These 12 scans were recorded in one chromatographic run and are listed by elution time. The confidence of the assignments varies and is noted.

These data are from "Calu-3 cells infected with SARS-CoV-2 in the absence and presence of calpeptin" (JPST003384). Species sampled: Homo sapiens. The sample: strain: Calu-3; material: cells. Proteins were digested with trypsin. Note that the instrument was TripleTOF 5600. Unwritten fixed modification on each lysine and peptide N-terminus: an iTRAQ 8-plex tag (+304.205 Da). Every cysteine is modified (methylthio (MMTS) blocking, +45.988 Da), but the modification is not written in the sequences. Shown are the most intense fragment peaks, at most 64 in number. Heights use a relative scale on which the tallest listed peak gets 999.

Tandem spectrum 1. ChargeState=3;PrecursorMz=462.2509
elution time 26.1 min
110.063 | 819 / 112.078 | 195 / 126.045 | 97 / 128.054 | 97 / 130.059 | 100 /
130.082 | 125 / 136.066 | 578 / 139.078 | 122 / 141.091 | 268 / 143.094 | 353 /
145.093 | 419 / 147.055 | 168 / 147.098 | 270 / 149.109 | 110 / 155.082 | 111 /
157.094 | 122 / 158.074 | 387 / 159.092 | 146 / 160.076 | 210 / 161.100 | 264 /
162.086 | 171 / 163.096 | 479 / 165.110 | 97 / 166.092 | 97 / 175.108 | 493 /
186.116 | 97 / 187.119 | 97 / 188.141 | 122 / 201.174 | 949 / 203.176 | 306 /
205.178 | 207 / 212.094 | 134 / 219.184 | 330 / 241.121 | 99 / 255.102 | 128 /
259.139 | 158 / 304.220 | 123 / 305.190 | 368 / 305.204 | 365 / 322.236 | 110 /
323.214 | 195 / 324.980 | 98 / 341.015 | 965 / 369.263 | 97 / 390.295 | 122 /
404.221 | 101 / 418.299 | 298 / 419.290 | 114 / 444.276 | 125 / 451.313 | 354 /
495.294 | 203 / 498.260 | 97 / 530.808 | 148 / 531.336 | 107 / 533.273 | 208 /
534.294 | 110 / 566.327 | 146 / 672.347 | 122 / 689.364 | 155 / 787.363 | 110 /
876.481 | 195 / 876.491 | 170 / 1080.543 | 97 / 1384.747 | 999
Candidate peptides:
1. IYDREQTR - 0.90
Cleavages seen: 4 of 7
Species: Homo sapiens
Neutral mass: 1383.731 Da
Residues the ladder does not order: Y2-D3, Q6-R8
Ions assigned:
precursor+	1384.747
b1+	418.299
y4+	533.273
y2-NH3+	259.139
y5+	689.364
a1+	390.295
y5-NH3+	672.347
y6-NH3+	787.363
y3+	404.221

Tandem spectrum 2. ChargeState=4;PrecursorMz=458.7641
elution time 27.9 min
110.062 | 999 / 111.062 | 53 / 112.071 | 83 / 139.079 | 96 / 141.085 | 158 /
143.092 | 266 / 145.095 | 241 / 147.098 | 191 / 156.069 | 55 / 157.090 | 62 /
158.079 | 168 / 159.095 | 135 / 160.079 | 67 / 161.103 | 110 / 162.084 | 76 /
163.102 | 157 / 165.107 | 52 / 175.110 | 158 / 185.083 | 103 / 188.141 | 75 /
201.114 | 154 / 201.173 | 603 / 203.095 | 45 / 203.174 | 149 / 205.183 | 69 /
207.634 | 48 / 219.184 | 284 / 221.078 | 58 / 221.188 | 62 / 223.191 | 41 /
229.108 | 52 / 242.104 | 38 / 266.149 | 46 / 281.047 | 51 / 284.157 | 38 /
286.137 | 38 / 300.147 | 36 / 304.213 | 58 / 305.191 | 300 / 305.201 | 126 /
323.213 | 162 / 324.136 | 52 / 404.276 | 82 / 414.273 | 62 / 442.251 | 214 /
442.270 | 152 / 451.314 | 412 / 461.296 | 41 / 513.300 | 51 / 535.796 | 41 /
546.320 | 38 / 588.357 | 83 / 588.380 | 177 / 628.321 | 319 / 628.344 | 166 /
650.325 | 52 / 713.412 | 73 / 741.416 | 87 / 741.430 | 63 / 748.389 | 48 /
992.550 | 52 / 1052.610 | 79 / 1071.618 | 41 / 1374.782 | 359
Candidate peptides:
1. HADIVTTTTHK - 0.90
Cleavages seen: 7 of 10
Species: Homo sapiens
Neutral mass: 1831.027 Da
Residues the ladder does not order: none
Ions assigned:
y1+	451.314
y2+	588.380
b3+	628.344
b1+	442.270
b4+	741.416
a1+	414.273
y6+	992.550
b2+	513.300
y7++	546.320

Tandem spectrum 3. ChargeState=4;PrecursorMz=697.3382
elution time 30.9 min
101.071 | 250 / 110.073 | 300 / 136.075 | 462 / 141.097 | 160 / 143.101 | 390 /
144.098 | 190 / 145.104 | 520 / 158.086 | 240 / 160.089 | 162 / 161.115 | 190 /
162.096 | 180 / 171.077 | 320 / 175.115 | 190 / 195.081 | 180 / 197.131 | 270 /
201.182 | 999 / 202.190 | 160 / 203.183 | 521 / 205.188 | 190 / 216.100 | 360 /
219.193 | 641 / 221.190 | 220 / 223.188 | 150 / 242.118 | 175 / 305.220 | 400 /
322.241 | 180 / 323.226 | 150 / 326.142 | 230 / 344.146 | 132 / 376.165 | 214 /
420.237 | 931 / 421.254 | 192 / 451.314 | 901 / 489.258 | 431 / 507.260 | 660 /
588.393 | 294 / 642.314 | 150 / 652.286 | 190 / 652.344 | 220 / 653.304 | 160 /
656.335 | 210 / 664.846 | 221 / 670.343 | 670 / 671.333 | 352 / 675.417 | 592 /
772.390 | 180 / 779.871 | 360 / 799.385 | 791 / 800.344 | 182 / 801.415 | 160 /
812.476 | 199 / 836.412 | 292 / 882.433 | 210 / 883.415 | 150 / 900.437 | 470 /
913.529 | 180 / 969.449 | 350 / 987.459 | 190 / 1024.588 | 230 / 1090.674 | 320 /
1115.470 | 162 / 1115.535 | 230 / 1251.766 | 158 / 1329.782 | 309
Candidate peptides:
1. DSYETSQLDDQSAETHSHK - 0.99
Cleavages seen: 13 of 18
Species: Homo sapiens
Neutral mass: 2785.324 Da
Residues the ladder does not order: S2-Y3, Q11-E14
Ions assigned:
b1+	420.237
y1+	451.314
b4+	799.385
b3+	670.343
y3+	675.417
b5+	900.437
Imm-Y	136.075
b2-H2O+	489.258
y11++	779.871
b6-H2O+	969.449
Imm-H	110.073
y2+	588.393
y12++	836.412
Imm-Q	101.071
b7+	1115.535
y9++	664.846
b5-H2O+	882.433
y9-NH3++	656.335
y4+	812.476
b6+	987.459
y5+	913.529
int LDD	344.146

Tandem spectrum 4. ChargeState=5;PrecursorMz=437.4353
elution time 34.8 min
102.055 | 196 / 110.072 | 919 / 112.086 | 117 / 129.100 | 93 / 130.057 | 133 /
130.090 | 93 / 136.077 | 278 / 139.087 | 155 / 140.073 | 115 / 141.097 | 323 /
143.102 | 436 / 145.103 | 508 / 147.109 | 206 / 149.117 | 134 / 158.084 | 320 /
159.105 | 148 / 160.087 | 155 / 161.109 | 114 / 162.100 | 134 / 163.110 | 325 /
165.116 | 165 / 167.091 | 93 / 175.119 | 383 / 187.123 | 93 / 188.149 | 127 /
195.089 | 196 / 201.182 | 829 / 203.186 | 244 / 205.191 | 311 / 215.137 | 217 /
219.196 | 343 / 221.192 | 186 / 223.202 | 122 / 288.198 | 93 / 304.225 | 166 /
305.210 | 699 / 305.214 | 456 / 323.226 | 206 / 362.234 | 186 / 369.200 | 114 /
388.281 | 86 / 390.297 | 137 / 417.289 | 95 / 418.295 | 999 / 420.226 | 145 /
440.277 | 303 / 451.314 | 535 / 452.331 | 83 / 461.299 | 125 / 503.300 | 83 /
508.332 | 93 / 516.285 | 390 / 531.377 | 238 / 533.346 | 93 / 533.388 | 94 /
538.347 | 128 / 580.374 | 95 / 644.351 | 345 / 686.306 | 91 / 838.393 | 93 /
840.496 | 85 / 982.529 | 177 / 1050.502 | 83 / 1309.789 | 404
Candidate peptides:
1. LLETTDRPDGHQNNLR - 0.90
Cleavages seen: 7 of 15
Species: Homo sapiens
Neutral mass: 2182.140 Da
Residues the ladder does not order: E3-R7, P8-H11
Ions assigned:
b1+	418.295
Imm-H	110.072
intact tag	305.210
y4+	516.285
y1+	175.119
y5+	644.351
b2+	531.377
Imm-E	102.055
a1+	390.297
Imm-R-NH3	112.086
y2+	288.198
y9+	1050.502

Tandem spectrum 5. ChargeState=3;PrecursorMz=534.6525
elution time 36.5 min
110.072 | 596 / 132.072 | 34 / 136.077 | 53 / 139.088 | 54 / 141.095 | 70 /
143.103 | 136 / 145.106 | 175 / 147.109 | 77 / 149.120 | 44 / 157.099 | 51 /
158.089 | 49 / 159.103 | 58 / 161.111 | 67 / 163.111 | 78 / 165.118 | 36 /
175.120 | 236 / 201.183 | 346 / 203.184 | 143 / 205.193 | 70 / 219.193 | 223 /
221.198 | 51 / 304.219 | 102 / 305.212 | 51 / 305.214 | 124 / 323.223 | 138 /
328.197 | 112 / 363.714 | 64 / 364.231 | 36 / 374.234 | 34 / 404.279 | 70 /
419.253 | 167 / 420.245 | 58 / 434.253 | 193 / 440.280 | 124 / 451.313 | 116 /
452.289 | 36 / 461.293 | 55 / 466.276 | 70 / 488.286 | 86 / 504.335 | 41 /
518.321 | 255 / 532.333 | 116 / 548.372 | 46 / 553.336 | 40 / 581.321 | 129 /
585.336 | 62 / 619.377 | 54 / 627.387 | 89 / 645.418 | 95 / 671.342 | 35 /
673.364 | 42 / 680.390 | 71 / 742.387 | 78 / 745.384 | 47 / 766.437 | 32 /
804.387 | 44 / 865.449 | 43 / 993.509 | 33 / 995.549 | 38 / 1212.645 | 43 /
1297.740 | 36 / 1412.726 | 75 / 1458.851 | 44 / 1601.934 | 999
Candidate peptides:
1. EFVISDRK - 0.90
Cleavages seen: 5 of 7
Species: Homo sapiens
Neutral mass: 1600.936 Da
Residues the ladder does not order: I4-D6
Ions assigned:
precursor+	1601.934
b1+	434.253
b2+	581.321
y1+	451.313
y2++	304.219
b3+	680.390
intact tag	305.212
a2+	553.336
b6+	995.549

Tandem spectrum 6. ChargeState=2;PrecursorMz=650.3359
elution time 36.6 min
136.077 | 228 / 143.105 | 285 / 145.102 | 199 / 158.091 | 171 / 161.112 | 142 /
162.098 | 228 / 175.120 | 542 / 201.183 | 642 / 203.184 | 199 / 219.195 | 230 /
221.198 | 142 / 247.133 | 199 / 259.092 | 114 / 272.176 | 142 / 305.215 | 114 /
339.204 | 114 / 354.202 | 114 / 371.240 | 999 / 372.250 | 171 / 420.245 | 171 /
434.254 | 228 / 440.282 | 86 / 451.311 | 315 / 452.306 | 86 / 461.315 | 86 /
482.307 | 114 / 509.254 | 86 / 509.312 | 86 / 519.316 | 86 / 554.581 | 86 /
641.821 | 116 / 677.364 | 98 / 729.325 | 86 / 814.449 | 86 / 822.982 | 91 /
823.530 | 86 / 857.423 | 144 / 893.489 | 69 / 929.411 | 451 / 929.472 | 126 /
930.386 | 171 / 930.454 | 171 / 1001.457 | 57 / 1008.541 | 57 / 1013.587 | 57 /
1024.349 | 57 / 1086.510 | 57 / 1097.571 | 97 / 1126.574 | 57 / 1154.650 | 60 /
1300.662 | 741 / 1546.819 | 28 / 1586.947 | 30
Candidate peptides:
1. FGCRDPVR - 0.80
2. something else - 0.20
Neutral mass: 1298.657 Da
Ions assigned:
y3+	371.240
y1+	175.120
b5+	929.411
y1-NH3+	158.091
precursor-NH3++	641.821
intact tag	305.215
b2+	509.312

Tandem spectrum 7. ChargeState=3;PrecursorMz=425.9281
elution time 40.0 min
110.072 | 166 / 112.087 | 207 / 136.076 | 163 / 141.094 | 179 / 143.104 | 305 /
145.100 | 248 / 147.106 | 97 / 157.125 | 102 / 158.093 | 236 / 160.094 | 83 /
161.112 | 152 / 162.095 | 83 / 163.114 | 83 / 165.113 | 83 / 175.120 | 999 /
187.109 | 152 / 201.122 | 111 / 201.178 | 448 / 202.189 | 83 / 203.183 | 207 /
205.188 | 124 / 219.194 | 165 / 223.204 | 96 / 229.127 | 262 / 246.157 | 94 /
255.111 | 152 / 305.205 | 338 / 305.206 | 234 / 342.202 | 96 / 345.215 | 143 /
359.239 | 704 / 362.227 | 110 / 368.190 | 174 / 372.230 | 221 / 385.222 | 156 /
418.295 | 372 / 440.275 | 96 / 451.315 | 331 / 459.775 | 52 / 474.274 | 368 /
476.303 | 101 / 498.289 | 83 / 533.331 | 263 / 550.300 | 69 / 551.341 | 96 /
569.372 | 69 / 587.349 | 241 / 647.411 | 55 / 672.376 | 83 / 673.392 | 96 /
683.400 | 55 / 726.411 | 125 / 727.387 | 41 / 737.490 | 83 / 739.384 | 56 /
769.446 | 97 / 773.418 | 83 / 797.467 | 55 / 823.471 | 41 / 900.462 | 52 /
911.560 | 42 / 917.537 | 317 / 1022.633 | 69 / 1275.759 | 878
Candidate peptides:
1. LDRLDLAR - 0.99
Cleavages seen: 7 of 7
Species: Homo sapiens
Neutral mass: 1274.762 Da
Residues the ladder does not order: none
Ions assigned:
y1+	175.120
y3+	359.239
b1+	418.295
y4+	474.274
b5+	917.537
b2+	533.331
y2-NH3+	229.127
y5+	587.349
y1-NH3+	158.093
y6++	372.230
Imm-R-NH3	112.087
int DRL	385.222
b3++	345.215
y6-NH3+	726.411
int LDL	342.202
b7++	551.341
y2+	246.157

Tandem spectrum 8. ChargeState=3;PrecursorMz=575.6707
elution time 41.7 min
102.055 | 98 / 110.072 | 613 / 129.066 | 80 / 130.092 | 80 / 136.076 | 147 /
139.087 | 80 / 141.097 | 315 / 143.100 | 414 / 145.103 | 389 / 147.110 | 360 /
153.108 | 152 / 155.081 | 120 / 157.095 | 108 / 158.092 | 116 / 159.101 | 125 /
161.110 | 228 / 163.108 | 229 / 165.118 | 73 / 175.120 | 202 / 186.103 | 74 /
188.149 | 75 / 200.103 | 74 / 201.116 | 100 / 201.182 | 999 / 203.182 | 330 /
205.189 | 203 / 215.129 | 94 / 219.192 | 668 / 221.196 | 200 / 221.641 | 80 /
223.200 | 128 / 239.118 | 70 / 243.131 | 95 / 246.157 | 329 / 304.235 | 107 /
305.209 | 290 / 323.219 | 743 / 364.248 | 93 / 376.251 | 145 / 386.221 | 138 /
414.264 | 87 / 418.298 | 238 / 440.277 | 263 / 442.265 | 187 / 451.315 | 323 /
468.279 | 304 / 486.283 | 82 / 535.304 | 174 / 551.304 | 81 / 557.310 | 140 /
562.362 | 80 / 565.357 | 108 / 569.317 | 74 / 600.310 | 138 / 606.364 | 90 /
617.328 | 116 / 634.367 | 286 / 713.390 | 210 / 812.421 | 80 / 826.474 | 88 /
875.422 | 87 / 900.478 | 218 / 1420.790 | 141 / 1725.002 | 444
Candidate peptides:
1. LKEELEEAR - 0.90
Cleavages seen: 5 of 8
Species: Homo sapiens
Neutral mass: 1723.990 Da
Residues the ladder does not order: L5-E7
Ions assigned:
precursor+	1725.002
y2+	246.157
b1+	418.298
y1+	175.120
y1-NH3+	158.092
y5+	617.328
Imm-E	102.055
y7+	875.422

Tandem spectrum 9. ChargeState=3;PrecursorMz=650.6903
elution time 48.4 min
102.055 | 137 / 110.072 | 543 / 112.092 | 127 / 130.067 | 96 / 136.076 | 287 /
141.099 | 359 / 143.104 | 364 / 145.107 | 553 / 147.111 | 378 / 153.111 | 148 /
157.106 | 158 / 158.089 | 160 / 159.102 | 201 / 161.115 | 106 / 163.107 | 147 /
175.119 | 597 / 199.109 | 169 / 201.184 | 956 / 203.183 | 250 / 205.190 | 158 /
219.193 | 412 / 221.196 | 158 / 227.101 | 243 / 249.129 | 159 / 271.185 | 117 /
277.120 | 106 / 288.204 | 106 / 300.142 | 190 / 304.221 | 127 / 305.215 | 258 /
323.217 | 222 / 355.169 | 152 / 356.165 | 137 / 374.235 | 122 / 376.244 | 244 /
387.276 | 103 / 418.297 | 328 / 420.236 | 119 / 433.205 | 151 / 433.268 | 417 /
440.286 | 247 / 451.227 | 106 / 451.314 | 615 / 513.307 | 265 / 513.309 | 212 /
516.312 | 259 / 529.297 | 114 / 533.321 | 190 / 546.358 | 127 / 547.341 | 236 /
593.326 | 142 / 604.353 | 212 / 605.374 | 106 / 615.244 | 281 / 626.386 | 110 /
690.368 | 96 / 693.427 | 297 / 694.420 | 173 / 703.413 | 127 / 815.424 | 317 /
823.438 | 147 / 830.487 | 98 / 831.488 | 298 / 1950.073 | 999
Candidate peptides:
1. IEGVFERPSDEVIR - 0.99
Cleavages seen: 8 of 13
Species: Homo sapiens
Neutral mass: 1949.049 Da
Residues the ladder does not order: V4-R7, P8-D10
Ions assigned:
precursor+	1950.073
y1+	175.119
b1+	418.297
y7+	815.424
y4+	516.312
intact tag	305.215
b2+	547.341
b3+	604.353
y1-NH3+	158.089
b12-NH3++	823.438
Imm-E	102.055
y2+	288.204
y3+	387.276

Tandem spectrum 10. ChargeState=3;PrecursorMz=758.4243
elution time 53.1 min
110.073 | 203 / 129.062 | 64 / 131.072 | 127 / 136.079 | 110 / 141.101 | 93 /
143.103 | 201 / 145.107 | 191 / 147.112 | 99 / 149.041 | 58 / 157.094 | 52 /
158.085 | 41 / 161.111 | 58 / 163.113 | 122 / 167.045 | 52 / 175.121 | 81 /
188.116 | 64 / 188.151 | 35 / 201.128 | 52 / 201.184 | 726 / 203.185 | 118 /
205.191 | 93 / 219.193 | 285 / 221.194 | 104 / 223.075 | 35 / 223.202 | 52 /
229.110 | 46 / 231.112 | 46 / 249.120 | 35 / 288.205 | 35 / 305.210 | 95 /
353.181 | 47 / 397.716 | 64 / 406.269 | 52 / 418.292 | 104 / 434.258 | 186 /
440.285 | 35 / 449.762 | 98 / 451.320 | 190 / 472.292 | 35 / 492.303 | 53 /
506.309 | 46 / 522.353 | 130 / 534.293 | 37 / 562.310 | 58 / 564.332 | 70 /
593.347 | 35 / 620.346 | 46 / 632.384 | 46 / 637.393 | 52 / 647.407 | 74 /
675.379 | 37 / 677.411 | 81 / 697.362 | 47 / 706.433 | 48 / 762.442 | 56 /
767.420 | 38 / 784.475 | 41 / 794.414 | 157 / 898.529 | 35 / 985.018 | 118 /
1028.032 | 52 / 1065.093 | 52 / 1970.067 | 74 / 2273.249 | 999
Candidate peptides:
1. EQLSLLDRFTEDAK - 0.90
Cleavages seen: 6 of 13
Species: Homo sapiens
Neutral mass: 2272.251 Da
Residues the ladder does not order: L3-S4, L5-E11
Ions assigned:
y1+	451.320
b1+	434.258
y2+	522.353
a3+	647.407
b2+	562.310
b4+	762.442
a1+	406.269
y3+	637.393
y3-NH3+	620.346

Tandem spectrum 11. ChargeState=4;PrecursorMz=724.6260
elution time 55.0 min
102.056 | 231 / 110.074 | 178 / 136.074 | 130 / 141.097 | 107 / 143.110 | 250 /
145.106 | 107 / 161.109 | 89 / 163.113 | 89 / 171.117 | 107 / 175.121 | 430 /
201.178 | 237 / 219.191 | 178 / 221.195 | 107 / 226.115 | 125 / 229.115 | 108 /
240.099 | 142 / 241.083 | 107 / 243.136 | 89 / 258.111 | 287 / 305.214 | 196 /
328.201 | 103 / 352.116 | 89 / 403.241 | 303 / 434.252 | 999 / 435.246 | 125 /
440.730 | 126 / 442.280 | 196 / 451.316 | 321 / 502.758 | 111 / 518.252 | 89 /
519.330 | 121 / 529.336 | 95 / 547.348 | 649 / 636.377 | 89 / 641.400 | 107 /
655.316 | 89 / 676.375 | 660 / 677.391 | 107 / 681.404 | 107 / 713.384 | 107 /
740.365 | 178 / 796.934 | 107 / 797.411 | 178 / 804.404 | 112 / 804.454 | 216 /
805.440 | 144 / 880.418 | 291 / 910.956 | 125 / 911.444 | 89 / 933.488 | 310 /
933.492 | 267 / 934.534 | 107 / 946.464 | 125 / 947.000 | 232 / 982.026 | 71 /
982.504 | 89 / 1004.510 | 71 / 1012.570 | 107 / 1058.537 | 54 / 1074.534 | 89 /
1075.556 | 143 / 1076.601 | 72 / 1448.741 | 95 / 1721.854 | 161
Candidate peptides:
1. EIEQEAAVELSQLRDPQHDLDR - 0.99
Cleavages seen: 13 of 21
Species: Homo sapiens
Neutral mass: 2894.475 Da
Residues the ladder does not order: E9-L10, S11-D15, P16-Q17, D19-D21
Ions assigned:
b1+	434.252
b3+	676.375
b2+	547.348
y1+	175.121
b5+	933.488
y7+	880.418
Imm-E	102.056
b4+	804.454
intact tag	305.214
Imm-H	110.074
y12++	740.365
y14+	1721.854
b7+	1075.556
y15++	910.956
b2-H2O+	529.336
y4+	518.252
y5+	655.316
b6+	1004.510
b7-NH3+	1058.537

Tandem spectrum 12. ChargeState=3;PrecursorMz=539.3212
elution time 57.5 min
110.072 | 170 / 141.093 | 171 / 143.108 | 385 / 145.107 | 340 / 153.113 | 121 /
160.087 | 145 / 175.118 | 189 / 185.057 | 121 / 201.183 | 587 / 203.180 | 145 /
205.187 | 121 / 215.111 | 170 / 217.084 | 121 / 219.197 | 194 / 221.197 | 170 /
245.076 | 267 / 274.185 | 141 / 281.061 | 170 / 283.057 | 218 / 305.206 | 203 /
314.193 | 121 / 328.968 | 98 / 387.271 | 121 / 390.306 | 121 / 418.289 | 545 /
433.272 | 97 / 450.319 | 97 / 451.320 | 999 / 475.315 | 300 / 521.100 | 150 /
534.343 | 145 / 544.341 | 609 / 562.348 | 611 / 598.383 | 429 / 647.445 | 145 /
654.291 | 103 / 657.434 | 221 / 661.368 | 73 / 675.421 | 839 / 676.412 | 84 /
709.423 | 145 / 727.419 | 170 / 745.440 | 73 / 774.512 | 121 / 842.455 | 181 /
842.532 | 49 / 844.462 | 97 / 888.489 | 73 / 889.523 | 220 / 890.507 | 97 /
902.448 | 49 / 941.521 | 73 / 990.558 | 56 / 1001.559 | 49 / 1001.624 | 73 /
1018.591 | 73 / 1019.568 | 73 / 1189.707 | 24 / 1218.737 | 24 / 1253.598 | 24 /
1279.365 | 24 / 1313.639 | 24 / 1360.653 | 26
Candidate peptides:
1. LGSLVDEFK - 0.99
Cleavages seen: 8 of 8
Species: Homo sapiens
Neutral mass: 1614.942 Da
Residues the ladder does not order: none
Ions assigned:
y1+	451.320
b4+	675.421
b3+	562.348
b3-H2O+	544.341
b1+	418.289
y2+	598.383
b2+	475.315
int DE	245.076
b4-H2O+	657.434
b6+	889.523
y4+	842.455
y3+	727.419
a3+	534.343
y3-H2O+	709.423
a1+	390.306
b5+	774.512
y5+	941.521
b7+	1018.591